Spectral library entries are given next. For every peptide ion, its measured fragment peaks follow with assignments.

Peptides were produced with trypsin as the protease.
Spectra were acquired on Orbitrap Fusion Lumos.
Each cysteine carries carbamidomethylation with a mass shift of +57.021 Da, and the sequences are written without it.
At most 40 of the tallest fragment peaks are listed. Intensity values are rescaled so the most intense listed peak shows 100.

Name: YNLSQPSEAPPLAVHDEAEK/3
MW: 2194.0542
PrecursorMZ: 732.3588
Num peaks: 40
129.10 2 y1-H2O
136.08 19 imm(Y)
147.11 3 y1
157.10 2 internal-PS-CO
185.09 6 internal-PS
200.14 2
216.10 4 internal-SQ
217.08 3 internal-SE
233.09 5
250.12 3 a2
261.09 7 b2-NH3
278.11 42 b2
288.12 6 internal-SEA
296.12 7 internal-PSE-H2O
314.13 10 internal-PSE
379.23 3 internal-APPL
385.17 15 internal-PSEA
391.20 9 b3
443.19 3
460.22 3 b4-H2O
461.21 3 b4-NH3
476.24 3 y4
478.23 2 b4
582.22 3
588.28 3 b5-H2O
591.26 4 y5
728.32 12 y6
827.39 6 y7
859.43 3
898.42 9 y8
1011.51 4 y9
1059.50 5
1108.56 28 y10
1187.59 3 y11-H2O
1205.61 100 y11
1276.64 3 y12
1277.63 3
1492.71 2 y14
1589.78 14 y15
1699.81 5 y16-H2O
Confidence in the match: 0.99

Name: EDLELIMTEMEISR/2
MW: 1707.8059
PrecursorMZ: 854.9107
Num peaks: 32
102.05 4 a1
102.72 4
106.00 4
108.84 4
120.08 7
122.41 5
128.82 6
143.99 6
175.10 6
175.12 11 y1
227.07 10 b2-H2O
233.16 11
243.13 16 internal-LE
245.08 24 b2
261.16 14
332.19 8
340.15 8 b3-H2O
356.22 11 internal-LEL
358.16 18 b3
469.19 8 b4-H2O
471.24 8 internal-DLEL
487.20 17 b4
572.21 10
582.28 7 b5-H2O
600.29 9 b5
635.32 12 y5
650.54 7
764.36 10 y6
865.41 36 y7
996.45 100 y8
1109.53 75 y9
1222.61 41 y10
Confidence in the match: 0.99

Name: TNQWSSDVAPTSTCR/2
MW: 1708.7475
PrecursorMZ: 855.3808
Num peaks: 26
101.07 24 imm(Q)
132.77 7
142.84 6
143.74 8
149.68 9
159.07 7
175.12 12 y1
193.55 9
216.10 25 b2
232.83 9
233.12 11
316.16 9 a3
327.13 11 b3-NH3
344.16 34 b3
436.20 11 y3
523.23 13 y4
704.29 20 b6
721.33 93 y6
792.37 55 y7
891.44 59 y8
1006.46 21 y9
1093.49 45 y10
1136.53 10
1180.53 100 y11
1366.60 47 y12
1444.15 11
Confidence in the match: 0.99

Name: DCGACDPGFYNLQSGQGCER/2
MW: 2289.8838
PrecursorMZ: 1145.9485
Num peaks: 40
129.10 11
156.08 20
175.12 14 y1
185.06 8
213.10 14
227.10 15
240.13 11
242.08 32
276.06 31 b2
289.10 13 internal-CGA
302.15 12 internal-PGF
329.18 10 internal-LQS
333.09 46 b3
340.19 13
395.19 9
404.12 36 b4
426.24 9
465.21 9 internal-PGFY
512.22 10
521.21 25 y4
564.16 9 b5
569.24 39
579.25 8 internal-PGFYN
668.31 20
692.34 11 internal-PGFYNL
706.29 33 y6
793.32 61 y7
797.35 10
904.36 15 y8-NH3
910.44 12
921.38 50 y8
980.32 8 b9
1034.47 36 y9
1148.51 50 y10
1311.57 62 y11
1327.59 17
1458.63 14 y12
1515.66 17 y13
1595.70 12 y14-NH3
1612.72 100 y14
Confidence in the match: 0.99

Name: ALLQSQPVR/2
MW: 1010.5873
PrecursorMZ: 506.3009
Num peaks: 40
101.07 6 imm(Q)
101.25 2
110.07 2
120.08 3
121.74 2
128.48 2
129.10 4
131.12 9
136.08 4
157.12 3
157.13 54 a2
158.09 2 y1-NH3
169.13 2
175.12 13 y1
185.13 42 b2
199.18 5
225.12 4
242.15 19 internal-LQ
270.63 3
298.21 4 b3
303.21 13
331.20 5
341.11 5
348.69 7 y6-H2O^2
349.19 3 y6-NH3^2
354.21 6 y3-NH3
371.24 27 y3
405.73 5
414.24 4 y7^2
481.29 3 y4-H2O
482.28 3 y4-NH3
499.30 9 y4
523.72 3
586.33 100 y5
696.39 5
697.37 17 y6-NH3
714.39 91 y6
810.44 4 y7-NH3
827.47 82 y7
854.49 4
Confidence in the match: 0.99

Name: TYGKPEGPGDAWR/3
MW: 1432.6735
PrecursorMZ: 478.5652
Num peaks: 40
110.07 19
129.10 51
130.09 5
136.08 12 imm(Y)
147.11 9
186.12 15 internal-GK
187.14 8
199.11 7 internal-PE-CO
213.09 6
227.10 8 internal-PE
237.12 51 a2
251.15 6
260.20 23
267.12 10
294.14 7 a3
351.17 5 y6^2
352.20 6
432.23 15 y3
451.23 5
600.27 7
604.28 14 y5
617.29 6
617.81 6
618.30 16
636.30 9
638.35 6
644.32 6
661.35 6
701.33 11 y6
749.39 13
758.36 36 y7
824.42 6
860.46 7
877.49 22
887.39 9 y8
984.45 100 y9
1169.57 9 y11
1332.63 5 y12
1347.69 5
1559.77 8
Confidence in the match: 0.99